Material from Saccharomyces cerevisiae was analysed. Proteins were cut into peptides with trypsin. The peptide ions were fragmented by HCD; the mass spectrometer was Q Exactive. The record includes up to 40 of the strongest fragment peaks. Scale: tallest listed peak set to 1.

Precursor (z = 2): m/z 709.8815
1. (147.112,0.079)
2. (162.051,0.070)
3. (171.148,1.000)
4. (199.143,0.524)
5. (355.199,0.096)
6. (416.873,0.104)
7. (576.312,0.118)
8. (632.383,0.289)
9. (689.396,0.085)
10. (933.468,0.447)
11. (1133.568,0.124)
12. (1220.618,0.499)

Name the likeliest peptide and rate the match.
* VVSSIDEIMQGIK (confidence 0.99)

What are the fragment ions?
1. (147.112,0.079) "y1"
2. (162.051,0.070) "unknown"
3. (171.148,1.000) "a2"
4. (199.143,0.524) "b2"
5. (355.199,0.096) "b4-H2O"
6. (416.873,0.104) "unknown"
7. (576.312,0.118) "y5"
8. (632.383,0.289) "unknown"
9. (689.396,0.085) "y6"
10. (933.468,0.447) "y8"
11. (1133.568,0.124) "y10"
12. (1220.618,0.499) "y11"